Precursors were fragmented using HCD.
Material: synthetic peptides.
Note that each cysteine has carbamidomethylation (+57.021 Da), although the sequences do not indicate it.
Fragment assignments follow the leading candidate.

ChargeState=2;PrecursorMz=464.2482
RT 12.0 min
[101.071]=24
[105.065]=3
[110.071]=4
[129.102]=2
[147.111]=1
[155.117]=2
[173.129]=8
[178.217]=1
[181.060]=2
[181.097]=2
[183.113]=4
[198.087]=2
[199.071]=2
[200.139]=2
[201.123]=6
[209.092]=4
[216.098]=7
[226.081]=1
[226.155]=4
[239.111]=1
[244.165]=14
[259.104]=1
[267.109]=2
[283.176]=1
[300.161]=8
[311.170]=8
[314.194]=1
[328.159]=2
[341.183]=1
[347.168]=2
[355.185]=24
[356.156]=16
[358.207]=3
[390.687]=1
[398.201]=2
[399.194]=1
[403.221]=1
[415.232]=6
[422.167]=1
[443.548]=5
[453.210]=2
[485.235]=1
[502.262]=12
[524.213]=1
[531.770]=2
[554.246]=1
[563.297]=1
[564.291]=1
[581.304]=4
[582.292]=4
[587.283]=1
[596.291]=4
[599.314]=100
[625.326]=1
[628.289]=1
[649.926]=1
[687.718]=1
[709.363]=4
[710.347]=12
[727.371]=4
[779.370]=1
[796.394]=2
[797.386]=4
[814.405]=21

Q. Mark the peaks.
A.
ion	m/z
imm. Q	101.07
y1-H2O+	129.10
y1+	147.11
a2+	173.13
b2-H2O+	183.11
int(SQ-H2O)	198.09
b2+	201.12
int(SQ)	216.10
y2-H2O+	226.16
y2+	244.17
int(SGN)	259.10
y6++	300.16
b3-H2O+	311.17
y3-NH3+	341.18
y7-H2O++	355.19
int(PSGN)	356.16
y3+	358.21
y4-NH3+	398.20
y8-NH3++	399.19
y4+	415.23
int(PSGNP)	453.21
y5-NH3+	485.24
y5+	502.26
y6-H2O+	581.30
y6-NH3+	582.29
y6+	599.31
y7-H2O+	709.36
y7-NH3+	710.35
y7+	727.37
y8-H2O+	796.39
y8+	814.41

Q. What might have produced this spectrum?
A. ISQPSGNPK
How sure: confident, 99%